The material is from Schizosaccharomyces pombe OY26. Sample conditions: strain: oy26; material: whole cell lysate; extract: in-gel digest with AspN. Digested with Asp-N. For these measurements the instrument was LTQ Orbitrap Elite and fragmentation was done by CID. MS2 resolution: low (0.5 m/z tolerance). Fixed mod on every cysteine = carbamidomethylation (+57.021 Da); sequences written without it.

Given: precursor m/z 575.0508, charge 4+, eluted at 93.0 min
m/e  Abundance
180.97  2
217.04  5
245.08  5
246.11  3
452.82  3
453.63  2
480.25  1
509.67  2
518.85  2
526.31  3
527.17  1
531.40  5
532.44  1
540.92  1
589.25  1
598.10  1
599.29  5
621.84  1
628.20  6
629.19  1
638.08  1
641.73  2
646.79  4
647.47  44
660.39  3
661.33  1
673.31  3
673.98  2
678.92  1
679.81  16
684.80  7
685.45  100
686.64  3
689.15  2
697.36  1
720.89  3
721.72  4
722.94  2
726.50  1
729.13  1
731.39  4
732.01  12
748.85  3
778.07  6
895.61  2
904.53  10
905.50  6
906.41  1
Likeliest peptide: DENGSIKLFNKFPFEGVEVK
Match confidence: 99%
Matched intensity: 64%
Backbone bonds with an ion: 7 of 19
Measured neutral mass: 2296.174 Da
Order not fixed by the main ion series: D1-E2, N3-L8, N10-K11, P13-F14, G16-K20
Fragment annotation: a2 = 217.04; b2 = 245.08; y8^2+ = 452.82; y9^2+ = 526.31; y5 = 531.40; y5 isotope = 532.44; y11^2+ = 647.47; y6 = 660.39; y6 isotope = 661.33; y18^3+ = 685.45; y12^2+ = 720.89; y8 = 904.53; y8 isotope = 905.50